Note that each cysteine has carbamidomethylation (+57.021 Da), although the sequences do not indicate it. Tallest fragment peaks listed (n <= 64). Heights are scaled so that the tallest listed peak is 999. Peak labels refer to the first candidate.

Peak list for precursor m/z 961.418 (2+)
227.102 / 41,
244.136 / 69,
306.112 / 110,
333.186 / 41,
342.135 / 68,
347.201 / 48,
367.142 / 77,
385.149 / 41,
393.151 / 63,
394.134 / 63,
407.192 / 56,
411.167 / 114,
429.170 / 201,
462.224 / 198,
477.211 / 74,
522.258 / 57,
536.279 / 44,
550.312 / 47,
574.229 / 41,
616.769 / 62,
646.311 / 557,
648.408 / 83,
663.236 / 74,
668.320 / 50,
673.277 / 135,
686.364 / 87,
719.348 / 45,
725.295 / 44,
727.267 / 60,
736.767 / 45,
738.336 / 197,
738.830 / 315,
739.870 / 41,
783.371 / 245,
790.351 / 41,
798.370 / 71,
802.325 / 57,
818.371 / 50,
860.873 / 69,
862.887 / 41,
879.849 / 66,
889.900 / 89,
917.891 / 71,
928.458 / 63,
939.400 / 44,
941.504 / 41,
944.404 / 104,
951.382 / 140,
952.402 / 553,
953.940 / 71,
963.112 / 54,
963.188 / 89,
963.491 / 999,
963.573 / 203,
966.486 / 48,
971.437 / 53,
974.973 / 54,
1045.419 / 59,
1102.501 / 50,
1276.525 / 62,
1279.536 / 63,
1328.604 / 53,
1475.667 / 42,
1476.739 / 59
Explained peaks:
347.201	y3 +ATR
462.224	y4 +D
646.311	y6 +PS
783.371	y7 +H
971.437	y9 +ST
1102.501	y10 +M
1475.667	y13 +PEF
738.336	y13++
860.873	y16++ +SGT
917.891	y18++ +GG
673.277	b8
951.382	b10 +FM
1276.525	b13 +STH
616.769	y11-NH3++
429.170	b6-H2O
802.325	b9-H2O
952.402	parent-H2O++
Assignment: SGGSGTPEFMSTHPSDATR
Posterior probability: 99%
Modifications: none; Elemental formula: C78H120N24O31S; Theoretical neutral mass: 1920.8272 Da; Intensity explained: 39%; Bonds covered: 10 of 18; Residues the ladder does not order: S4-T6, P7-E8, S11-T12, P14-S15, A17-R19

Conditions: The sample is from Flavobacterium sp. F52. Sample details: strain: DSM2064 (UW101); material: whole cells; medium: minimal A medium with glucose. Digestion of the proteins employed trypsin. MS instrument: Orbitrap Fusion.